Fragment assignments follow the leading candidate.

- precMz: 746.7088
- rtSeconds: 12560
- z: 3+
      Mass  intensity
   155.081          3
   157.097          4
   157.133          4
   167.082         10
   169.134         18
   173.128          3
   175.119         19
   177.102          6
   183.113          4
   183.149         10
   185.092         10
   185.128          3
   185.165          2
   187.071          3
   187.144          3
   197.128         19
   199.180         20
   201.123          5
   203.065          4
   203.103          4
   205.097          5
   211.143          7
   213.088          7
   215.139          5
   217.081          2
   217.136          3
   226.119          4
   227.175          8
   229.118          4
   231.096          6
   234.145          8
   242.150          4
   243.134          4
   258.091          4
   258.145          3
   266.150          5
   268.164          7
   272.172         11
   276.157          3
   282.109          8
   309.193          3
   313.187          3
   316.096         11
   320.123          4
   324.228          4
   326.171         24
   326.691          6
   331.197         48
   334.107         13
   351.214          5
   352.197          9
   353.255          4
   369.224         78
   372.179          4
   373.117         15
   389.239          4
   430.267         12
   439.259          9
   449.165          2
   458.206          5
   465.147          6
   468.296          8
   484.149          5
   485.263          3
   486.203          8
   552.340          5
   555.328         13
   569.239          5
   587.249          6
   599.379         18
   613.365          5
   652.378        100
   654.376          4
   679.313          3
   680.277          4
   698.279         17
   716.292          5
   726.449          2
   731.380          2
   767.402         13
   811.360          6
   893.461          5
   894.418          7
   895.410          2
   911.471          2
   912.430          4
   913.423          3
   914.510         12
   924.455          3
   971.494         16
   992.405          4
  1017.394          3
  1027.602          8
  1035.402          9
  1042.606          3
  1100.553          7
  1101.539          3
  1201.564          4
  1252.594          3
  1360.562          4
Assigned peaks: 175.119 (y1 +R) | 272.172 (y2 +P) | 369.224 (y3 +P) | 468.296 (y4 +V) | 555.328 (y5 +S) | 652.378 (y6 +P) | 326.691 (y6^2) | 767.402 (y7 +D) | 971.494 (y9 +GF) | 1100.553 (y10 +E) | 227.175 (b2 +LL) | 324.228 (b3 +P) | 552.340 (b5 +VE) | 924.455 (b8 +PC[+57.0215]D) | 351.214 (y3-H2O) | 352.197 (y3-NH3) | 199.180 (a2) | 320.123 (internal-GFD) | 326.171 (internal-PVE) | 373.117 (internal-PC[+57.0215]D) | 449.165 (internal-EGFD) | 486.203 (internal-VEPC[+57.0215]) | 587.249 (internal-PC[+57.0215]DLT) | 698.279 (internal-PVEPC[+57.0215]D) | 716.292 (internal-PC[+57.0215]DLTE)
First choice: LLPVEPC[+57.0215]DLTEGFDPSVPPR [very strong, 99%]
Elemental formula: C100H156N24O32S
Theoretical neutral mass: 2237.1038 Da
Precursor error: +0.3 ppm
Matched intensity: 47%
Source protein: Gem-associated protein 2 (GEMIN2, O14893)
Location: 28-47
Species: Homo sapiens
Residues the ladder does not order: V4-E5, P6-D8, L9-T10, G12-F13

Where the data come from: The sample material stems from Homo sapiens. The sample: material: cell line; strain: OVKATE. Peptides were produced with trypsin as the protease. Frag. method: HCD.